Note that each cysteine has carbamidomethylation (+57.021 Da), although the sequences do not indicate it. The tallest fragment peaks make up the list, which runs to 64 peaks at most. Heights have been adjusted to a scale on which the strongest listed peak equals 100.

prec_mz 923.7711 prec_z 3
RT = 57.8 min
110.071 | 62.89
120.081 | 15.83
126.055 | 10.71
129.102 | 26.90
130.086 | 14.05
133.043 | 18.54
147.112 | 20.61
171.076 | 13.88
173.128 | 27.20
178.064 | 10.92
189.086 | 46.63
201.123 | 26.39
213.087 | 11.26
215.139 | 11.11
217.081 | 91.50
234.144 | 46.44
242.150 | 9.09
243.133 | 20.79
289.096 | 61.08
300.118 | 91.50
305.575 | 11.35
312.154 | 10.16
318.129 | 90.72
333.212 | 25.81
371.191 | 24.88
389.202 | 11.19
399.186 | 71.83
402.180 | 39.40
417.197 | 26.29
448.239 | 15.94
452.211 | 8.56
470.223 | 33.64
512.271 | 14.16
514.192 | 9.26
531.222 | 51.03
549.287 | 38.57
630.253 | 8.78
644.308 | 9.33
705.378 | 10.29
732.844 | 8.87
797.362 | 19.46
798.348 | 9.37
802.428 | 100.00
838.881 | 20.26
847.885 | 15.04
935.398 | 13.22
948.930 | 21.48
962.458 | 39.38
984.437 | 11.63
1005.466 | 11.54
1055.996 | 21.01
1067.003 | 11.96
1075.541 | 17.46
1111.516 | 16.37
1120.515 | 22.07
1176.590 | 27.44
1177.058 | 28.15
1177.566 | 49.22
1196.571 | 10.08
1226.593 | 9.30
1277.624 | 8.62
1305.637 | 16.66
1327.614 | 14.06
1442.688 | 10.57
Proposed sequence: SETVLETLHDAMHETLCPGVTDVSK
Estimated probability: 0.99
Calculated monoisotopic mass: 2768.2997 Da
Bonds covered: 20 of 24
Source protein: Collagen alpha-3(VI) chain (Col6a3, E9PWQ3)
Cleavage: one end was not made by the enzyme
Order taken from the database: S1-E2, H9-A11, G19-V20
Fragment annotation:
110.071 | 62.89 imm H
120.081 | 15.83 unassigned
126.055 | 10.71 unassigned
129.102 | 26.90 y1-H2O+
130.086 | 14.05 y1-NH3+
133.043 | 18.54 imm C(cam)
147.112 | 20.61 y1+
171.076 | 13.88 unassigned
173.128 | 27.20 internal TV-CO
178.064 | 10.92 unassigned
189.086 | 46.63 a2+
201.123 | 26.39 internal TV
213.087 | 11.26 unassigned
215.139 | 11.11 internal TL
217.081 | 91.50 b2+
234.144 | 46.44 y2+
242.150 | 9.09 unassigned
243.133 | 20.79 internal LE
289.096 | 61.08 unassigned
300.118 | 91.50 b3-H2O+
305.575 | 11.35 unassigned
312.154 | 10.16 unassigned
318.129 | 90.72 b3+
333.212 | 25.81 y3+
371.191 | 24.88 unassigned
389.202 | 11.19 a4+
399.186 | 71.83 b4-H2O+
402.180 | 39.40 unassigned
417.197 | 26.29 b4+
448.239 | 15.94 y4+
452.211 | 8.56 unassigned
470.223 | 33.64 internal PGVTD
512.271 | 14.16 b5-H2O+
514.192 | 9.26 unassigned
531.222 | 51.03 unassigned
549.287 | 38.57 y5+
630.253 | 8.78 unassigned
644.308 | 9.33 y12-H2O++
705.378 | 10.29 y7+
732.844 | 8.87 b13++
797.362 | 19.46 b14++
798.348 | 9.37 unassigned
802.428 | 100.00 y8+
838.881 | 20.26 b15-H2O++
847.885 | 15.04 b15++
935.398 | 13.22 unassigned
948.930 | 21.48 y17++
962.458 | 39.38 y9+
984.437 | 11.63 b17++
1005.466 | 11.54 y18++
1055.996 | 21.01 y19++
1067.003 | 11.96 unassigned
1075.541 | 17.46 y10+
1111.516 | 16.37 y20-H2O++
1120.515 | 22.07 y20++
1176.590 | 27.44 y11+
1177.058 | 28.15 y21++
1177.566 | 49.22 y21++ isotope
1196.571 | 10.08 b11+
1226.593 | 9.30 y22++
1277.624 | 8.62 unassigned
1305.637 | 16.66 y12+
1327.614 | 14.06 b12+
1442.688 | 10.57 y13+

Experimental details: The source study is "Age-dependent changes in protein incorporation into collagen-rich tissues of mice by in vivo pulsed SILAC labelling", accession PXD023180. Sample species: Mus musculus. Conditions of this sample: treatment: pulsed SILAC heavy lysine diet. Protein cleavage by trypsin. The peptide ions were fragmented by HCD.